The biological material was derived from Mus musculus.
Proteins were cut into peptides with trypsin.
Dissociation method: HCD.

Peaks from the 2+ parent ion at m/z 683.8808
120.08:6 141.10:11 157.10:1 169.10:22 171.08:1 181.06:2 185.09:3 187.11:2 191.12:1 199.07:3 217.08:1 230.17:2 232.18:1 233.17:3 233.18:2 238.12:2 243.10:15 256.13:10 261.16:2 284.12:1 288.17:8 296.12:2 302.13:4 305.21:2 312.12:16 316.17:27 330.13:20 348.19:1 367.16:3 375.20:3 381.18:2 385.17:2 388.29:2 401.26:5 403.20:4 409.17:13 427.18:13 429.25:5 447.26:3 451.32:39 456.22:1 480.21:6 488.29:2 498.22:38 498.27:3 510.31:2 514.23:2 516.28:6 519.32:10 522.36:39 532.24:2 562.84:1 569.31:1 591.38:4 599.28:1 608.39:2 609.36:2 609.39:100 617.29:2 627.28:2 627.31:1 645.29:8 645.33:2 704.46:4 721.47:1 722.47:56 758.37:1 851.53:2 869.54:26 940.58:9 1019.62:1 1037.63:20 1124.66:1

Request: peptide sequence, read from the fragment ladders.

Precursor neutral mass is 1365.747 Da (m/z 683.8808, charge state 2+).

y series, C-terminal end first, starting from the mass of water plus a proton (19.018):
y1 451.32: +432.30 = K(+304.21)
y2 522.36: +71.04 = A
y3 609.39: +87.03 = S
y4 722.47: +113.08 = L/I
y5 869.54: +147.07 = F
y6 940.58: +71.04 = A
y7 1037.63: +97.05 = P
y8 1124.66: +87.03 = S
From the end of the y ladder to the whole peptide (MH+): 242.09 = a gap that may be N + Q (this step gives no order)

Take a proton (1.007) as the start and read the b series from the N-terminus:
b2 243.10: +242.09 = a gap that may be N + Q (this step gives no order)
b3 330.13: +87.03 = S
b4 427.18: +97.05 = P
b5 498.22: +71.04 = A
b6 645.29: +147.07 = F
b7 758.37: +113.08 = L/I
Whole peptide (MH+, less water) minus the last b ion: 590.37 = an unresolved gap

That gives (242.09 Da)SPAFLSAK[+304.2071]; these steps do not settle the rest. L = Leu or Ile.

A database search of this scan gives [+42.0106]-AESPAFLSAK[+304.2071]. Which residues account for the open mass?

- [+42.0106]-AE: calculated 242.090, observed 242.09
The peptide's calculated mass is 1365.746 Da.

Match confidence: 0.99
Peak identities:
451.32	y1
522.36	y2
609.39	y3
722.47	y4
869.54	y5
940.58	y6
1037.63	y7
519.32	y7^2
1124.66	y8
562.84	y8^2
243.10	b2
330.13	b3
427.18	b4
498.22	b5
645.29	b6
758.37	b7
591.38	y3-H2O
704.46	y4-H2O
851.53	y5-H2O
1019.62	y7-H2O
510.31	y7-H2O^2
312.12	b3-H2O
409.17	b4-H2O
480.21	b5-H2O
627.28	b6-H2O
302.13	a3
617.29	a6
141.10	internal-PA-CO
157.10	internal-SP-CO
169.10	internal-PA
185.09	internal-SP
199.07	internal-ES-H2O
217.08	internal-ES
233.17	internal-FL-CO
238.12	internal-SPA-H2O
256.13	internal-SPA
261.16	internal-FL
316.17	internal-PAF
348.19	internal-FLS
385.17	internal-ESPA
403.20	internal-SPAF
429.25	internal-PAFL
516.28	internal-PAFLS
120.08	imm(F)
305.21	tag ion